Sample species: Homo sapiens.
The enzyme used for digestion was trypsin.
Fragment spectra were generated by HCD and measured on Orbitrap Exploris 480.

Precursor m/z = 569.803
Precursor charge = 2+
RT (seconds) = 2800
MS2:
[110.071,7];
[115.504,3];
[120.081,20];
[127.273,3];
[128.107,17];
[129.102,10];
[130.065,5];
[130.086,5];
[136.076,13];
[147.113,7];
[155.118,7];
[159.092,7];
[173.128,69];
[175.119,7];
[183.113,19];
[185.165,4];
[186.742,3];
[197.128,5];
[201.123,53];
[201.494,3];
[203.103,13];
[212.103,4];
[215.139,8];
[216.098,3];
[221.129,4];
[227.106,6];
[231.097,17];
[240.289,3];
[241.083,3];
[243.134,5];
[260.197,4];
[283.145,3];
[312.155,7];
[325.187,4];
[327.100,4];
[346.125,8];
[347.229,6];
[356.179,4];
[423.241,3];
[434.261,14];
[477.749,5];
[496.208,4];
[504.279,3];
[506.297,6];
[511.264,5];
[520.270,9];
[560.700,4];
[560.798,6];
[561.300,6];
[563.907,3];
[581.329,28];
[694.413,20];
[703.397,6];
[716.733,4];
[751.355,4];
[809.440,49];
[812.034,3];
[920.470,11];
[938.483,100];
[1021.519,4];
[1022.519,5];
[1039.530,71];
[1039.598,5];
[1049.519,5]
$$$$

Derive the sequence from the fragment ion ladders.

The precursor at m/z 569.803, charge 2+, has a neutral mass of 1137.591 Da.

y series, read from the C-terminus, starting from water plus a proton (19.018):
y1 147.113: +128.095 = K
y2 260.197: +113.084 = L/I
y3 347.229: +87.032 = S
y4 434.261: +87.032 = S
y5 581.329: +147.068 = F
y6 694.413: +113.084 = L/I
y7 809.440: +115.027 = D
y8 938.483: +129.043 = E
y9 1039.530: +101.047 = T
From: last y ion; to: whole peptide (MH+); difference: 99.07 = V

It matches VTEDLFSSLK, which is 1137.592 Da by calculation. The steps do not tell L from I, so the letters chosen there are not shown by the ladders.

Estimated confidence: firm, 99%
Interpreted peaks: 147.113 = y(1) +K; 260.197 = y(2) +L; 347.229 = y(3) +S; 434.261 = y(4) +S; 581.329 = y(5) +F; 694.413 = y(6) +L; 809.440 = y(7) +D; 938.483 = y(8) +E; 1039.530 = y(9) +T; 520.270 = y(9)^2; 201.123 = b(2) +VT; 129.102 = y(1)-18; 130.086 = y(1)-17; 920.470 = y(8)-18; 1021.519 = y(9)-18; 511.264 = y(9)-18^2; 183.113 = b(2)-18; 312.155 = b(3)-18; 173.128 = a(2); 560.798 = prec-18^2; 203.103 = internal TE-28; 231.097 = internal TE; 346.125 = internal TED; 120.081 = immonium F; 561.300 = prec-18^2 M+1